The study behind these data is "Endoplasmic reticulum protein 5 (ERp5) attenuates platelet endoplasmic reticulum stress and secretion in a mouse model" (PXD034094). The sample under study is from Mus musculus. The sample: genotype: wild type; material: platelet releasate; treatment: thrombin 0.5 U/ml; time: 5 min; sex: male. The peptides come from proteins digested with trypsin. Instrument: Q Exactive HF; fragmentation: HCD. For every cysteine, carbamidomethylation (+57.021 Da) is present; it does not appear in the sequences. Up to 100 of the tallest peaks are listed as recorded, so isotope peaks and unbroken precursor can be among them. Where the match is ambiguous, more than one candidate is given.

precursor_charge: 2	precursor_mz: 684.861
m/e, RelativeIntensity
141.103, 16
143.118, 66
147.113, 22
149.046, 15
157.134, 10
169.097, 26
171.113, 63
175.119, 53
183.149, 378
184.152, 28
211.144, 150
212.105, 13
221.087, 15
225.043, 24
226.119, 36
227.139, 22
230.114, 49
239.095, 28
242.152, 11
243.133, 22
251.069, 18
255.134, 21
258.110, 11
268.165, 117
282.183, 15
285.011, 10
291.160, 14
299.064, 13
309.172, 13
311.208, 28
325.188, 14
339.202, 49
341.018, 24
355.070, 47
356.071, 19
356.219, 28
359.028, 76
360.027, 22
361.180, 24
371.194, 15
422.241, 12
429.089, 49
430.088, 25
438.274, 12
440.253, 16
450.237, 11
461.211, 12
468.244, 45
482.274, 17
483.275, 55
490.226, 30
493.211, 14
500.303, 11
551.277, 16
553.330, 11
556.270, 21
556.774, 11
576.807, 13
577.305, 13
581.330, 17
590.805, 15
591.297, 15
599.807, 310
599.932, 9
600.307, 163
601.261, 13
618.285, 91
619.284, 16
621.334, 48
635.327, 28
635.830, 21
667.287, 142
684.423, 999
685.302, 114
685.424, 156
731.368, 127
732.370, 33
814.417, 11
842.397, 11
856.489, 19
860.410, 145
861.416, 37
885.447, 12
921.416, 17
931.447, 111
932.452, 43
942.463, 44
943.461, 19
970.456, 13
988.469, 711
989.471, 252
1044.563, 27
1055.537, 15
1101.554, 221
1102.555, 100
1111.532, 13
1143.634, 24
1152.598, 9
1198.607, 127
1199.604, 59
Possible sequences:
#1 VAPLGAELQES[Formyl]AR (0.85)
#2 something else (0.15)
Theoretical neutral mass: 1367.7045 Da
Cleavages seen: 11 of 12
Source protein: Apolipoprotein A-I (Apoa1, Q00623)
Position in protein: 142-154
Species: Mus musculus
Observed mass: 1367.707 Da
Residues whose order the peaks leave open: S11-A12
Peak identities: 141.103 AP-CO internal; 143.118 a_2; 169.097 AP internal; 171.113 b_2; 175.119 y_1; 183.149 PL-CO internal; 184.152 PL-CO internal+i; 211.144 PL internal; 230.114 QE-CO internal; 242.152 LQ internal; 243.133 EL internal; 258.110 QE internal; 268.165 b_3; 282.183 APL internal; 339.202 APLG internal; 361.180 y_3; 371.194 ELQ internal; 438.274 b_5; 468.244 PLGAE internal; 490.226 y_4; 551.277 y_10²⁺; 581.330 PLGAEL internal; 590.805 y_11-H2O²⁺; 591.297 y_11-NH3²⁺; 599.807 y_11²⁺; 600.307 y_11²⁺+i; 601.261 y_5-NH3; 618.285 y_5; 619.284 y_5+i; 635.327 y_12²⁺; 635.830 y_12²⁺+i; 731.368 y_6; 732.370 y_6+i; 842.397 y_7-H2O; 860.410 y_7; 861.416 y_7+i; 931.447 y_8; 932.452 y_8+i; 970.456 y_9-H2O; 988.469 y_9; 989.471 y_9+i; 1101.554 y_10; 1102.555 y_10+i; 1198.607 y_11; 1199.604 y_11+i